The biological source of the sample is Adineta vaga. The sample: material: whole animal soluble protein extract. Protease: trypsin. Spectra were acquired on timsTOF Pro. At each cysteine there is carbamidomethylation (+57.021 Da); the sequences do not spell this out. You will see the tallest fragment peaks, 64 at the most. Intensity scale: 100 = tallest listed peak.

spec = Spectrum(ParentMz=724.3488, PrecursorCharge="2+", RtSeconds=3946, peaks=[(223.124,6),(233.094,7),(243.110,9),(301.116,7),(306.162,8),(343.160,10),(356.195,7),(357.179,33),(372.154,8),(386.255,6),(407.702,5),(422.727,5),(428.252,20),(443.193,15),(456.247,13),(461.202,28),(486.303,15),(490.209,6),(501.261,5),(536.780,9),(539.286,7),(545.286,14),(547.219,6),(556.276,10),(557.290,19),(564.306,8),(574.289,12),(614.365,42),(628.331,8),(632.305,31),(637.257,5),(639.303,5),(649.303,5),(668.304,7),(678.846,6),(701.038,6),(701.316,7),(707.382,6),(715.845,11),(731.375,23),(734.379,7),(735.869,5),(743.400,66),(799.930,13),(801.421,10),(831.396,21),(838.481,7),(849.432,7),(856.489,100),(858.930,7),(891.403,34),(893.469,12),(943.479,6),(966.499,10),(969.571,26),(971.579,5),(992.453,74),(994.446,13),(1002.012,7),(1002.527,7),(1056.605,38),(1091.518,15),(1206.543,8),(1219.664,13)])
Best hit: LGADVTCVEFLSH (99%)
Calculated monoisotopic mass: 1446.6813 Da | Share of listed intensity explained: 33% | Bond coverage: 9 of 12 | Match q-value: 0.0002 | Order not shown by the fragments: L1-G2, E9-F10, S12-H13
Matched peaks: y2 at 243.110, int(GADV) at 343.160, y3 at 356.195, b4 at 357.179, a5 at 428.252, b5 at 456.247, b6-H2O at 539.286, b6 at 557.290, y5 at 632.305, y11 2+ at 639.303, parent-NH3 2+ at 715.845, y6 at 731.375, y7 at 891.403, y8 at 992.453, y9 at 1091.518, y10 at 1206.543